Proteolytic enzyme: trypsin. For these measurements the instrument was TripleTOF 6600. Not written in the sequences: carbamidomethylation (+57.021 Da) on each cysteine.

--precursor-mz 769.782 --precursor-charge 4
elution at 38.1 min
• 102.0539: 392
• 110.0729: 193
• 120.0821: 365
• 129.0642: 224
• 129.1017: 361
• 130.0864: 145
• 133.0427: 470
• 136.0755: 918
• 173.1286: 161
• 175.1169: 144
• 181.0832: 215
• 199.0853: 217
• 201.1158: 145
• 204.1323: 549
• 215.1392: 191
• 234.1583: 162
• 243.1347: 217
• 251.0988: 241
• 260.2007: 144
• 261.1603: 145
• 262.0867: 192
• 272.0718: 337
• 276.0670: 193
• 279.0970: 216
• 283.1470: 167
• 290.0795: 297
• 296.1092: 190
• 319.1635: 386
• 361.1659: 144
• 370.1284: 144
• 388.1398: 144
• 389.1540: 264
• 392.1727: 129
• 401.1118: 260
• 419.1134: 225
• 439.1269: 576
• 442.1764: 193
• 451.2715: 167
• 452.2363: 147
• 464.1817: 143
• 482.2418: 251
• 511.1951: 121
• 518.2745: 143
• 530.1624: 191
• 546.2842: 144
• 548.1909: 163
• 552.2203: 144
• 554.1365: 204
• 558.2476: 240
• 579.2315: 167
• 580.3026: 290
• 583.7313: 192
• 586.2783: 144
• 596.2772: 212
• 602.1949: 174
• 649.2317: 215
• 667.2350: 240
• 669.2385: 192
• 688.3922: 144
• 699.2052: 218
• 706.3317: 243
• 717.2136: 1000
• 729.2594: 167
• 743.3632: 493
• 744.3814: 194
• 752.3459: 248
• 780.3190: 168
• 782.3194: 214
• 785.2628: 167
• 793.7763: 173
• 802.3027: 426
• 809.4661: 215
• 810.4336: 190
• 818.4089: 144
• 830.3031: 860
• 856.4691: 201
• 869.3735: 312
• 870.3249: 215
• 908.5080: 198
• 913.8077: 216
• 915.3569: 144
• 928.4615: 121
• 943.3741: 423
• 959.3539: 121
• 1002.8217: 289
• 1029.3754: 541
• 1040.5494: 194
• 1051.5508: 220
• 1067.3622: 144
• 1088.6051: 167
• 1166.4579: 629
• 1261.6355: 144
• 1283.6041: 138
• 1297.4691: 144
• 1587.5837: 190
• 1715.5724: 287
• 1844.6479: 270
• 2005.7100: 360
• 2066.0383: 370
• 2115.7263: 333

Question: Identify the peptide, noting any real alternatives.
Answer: YDYCDILECEEECMHCSGENYDGK (prob. 0.98)

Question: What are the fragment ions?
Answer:
| m/z | ion |
|---|---|
| 204.1323 | y2 |
| 319.1635 | y3 |
| 596.2772 | y5 |
| 782.3194 | y7 |
| 869.3735 | y8 |
| 1029.3754 | y9 |
| 1166.4579 | y10 |
| 583.7313 | y10²⁺ |
| 1297.4691 | y11 |
| 729.2594 | y12²⁺ |
| 793.7763 | y13²⁺ |
| 1844.6479 | y15 |
| 1067.3622 | y17²⁺ |
| 279.0970 | b2 |
| 602.1949 | b4 |
| 717.2136 | b5 |
| 830.3031 | b6 |
| 943.3741 | b7 |
| 129.1017 | y1-H2O |
| 130.0864 | y1-NH3 |
| 579.2315 | y5-NH3 |
| 785.2628 | y13-NH3²⁺ |
| 913.8077 | y15-H2O²⁺ |
| 2115.7263 | y17-H2O |
| 699.2052 | b5-H2O |
| 251.0988 | a2 |
| 802.3027 | a6 |
| 439.1269 | internal DYC |
| 102.0539 | E immonium |
| 110.0729 | H immonium |
| 133.0427 | C(cam) immonium |
| 136.0755 | Y immonium |